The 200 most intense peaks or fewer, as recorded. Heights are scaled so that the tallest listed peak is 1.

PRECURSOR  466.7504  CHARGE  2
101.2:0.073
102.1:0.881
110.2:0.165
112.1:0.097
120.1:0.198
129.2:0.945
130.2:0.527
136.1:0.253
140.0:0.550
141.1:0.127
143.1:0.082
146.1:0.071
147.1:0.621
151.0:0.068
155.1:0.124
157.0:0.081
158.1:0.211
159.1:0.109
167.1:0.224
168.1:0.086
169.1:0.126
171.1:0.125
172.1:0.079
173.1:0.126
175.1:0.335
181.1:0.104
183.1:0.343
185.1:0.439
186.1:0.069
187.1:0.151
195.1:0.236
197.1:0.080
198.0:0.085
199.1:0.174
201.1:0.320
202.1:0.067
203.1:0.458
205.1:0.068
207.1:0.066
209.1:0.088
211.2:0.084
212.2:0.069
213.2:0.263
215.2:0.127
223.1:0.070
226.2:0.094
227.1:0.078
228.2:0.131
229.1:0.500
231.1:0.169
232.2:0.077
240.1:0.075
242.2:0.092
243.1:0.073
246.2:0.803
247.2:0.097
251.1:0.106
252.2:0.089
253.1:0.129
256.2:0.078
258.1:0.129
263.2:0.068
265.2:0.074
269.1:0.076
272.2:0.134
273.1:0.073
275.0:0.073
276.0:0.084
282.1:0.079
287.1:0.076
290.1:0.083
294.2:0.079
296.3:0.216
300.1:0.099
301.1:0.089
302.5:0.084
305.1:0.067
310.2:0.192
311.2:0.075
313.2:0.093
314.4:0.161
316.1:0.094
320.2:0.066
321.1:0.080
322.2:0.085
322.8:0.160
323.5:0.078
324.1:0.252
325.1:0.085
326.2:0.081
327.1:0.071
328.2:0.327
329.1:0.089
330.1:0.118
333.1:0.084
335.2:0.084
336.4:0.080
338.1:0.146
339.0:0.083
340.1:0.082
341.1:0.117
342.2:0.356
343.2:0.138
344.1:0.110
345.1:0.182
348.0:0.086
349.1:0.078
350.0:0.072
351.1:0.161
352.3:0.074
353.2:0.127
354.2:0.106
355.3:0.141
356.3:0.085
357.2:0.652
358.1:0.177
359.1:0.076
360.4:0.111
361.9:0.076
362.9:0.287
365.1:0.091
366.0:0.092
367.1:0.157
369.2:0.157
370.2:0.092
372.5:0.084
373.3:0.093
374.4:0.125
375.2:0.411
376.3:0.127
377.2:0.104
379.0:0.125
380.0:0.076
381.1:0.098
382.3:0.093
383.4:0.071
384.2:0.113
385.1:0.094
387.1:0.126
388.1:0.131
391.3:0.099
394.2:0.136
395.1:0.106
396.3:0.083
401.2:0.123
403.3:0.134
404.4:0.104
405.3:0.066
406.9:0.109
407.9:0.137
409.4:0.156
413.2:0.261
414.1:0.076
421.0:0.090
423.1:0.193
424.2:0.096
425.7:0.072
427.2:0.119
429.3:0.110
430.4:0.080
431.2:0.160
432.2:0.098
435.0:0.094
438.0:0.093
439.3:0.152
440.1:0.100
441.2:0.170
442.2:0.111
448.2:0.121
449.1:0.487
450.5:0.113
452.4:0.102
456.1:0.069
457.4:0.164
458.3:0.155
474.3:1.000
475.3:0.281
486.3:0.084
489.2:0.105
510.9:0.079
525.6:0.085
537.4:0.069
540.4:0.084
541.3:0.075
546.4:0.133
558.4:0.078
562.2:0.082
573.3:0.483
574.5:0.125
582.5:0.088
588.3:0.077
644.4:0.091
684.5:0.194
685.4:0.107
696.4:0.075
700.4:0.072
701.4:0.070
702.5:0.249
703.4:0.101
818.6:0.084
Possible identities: {"ETEVVEVK": "high"}
Chemical formula: C40H69N9O16
Calculated monoisotopic mass: 931.4862 Da
Bonds covered: 6 of 7
Protein match: Zinc fingers and homeoboxes protein 2 (Zhx2, Q8C0C0)
Residues: 57-64
Fragment matches: y1 (147.1); y2 (246.2); y3 (375.2); y4 (474.3); y5 (573.3); b2 (231.1); b5 (558.4); y1-18 (129.2); y2-18 (228.2); b3-18 (342.2); b4-18 (441.2); a1 (102.1); a2 (203.1); y3 isotope (376.3); y4 isotope (475.3); y5 isotope (574.5)

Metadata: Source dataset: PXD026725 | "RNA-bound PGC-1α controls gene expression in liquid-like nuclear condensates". Origin (species): Mus musculus. The study asks how the C-terminal domain of the transcriptional coactivator PGC-1α binds RNA and assembles protein complexes in muscle cells. Recombinant His-tagged PGC-1α CTD was used to pull down interacting proteins from C2C12 myotube nuclear extracts, with or without RNase treatment, against no-bait controls; TMT proteomics was also performed. Protease: trypsin. Fragments were measured at unit resolution, so match them within 0.5 m/z.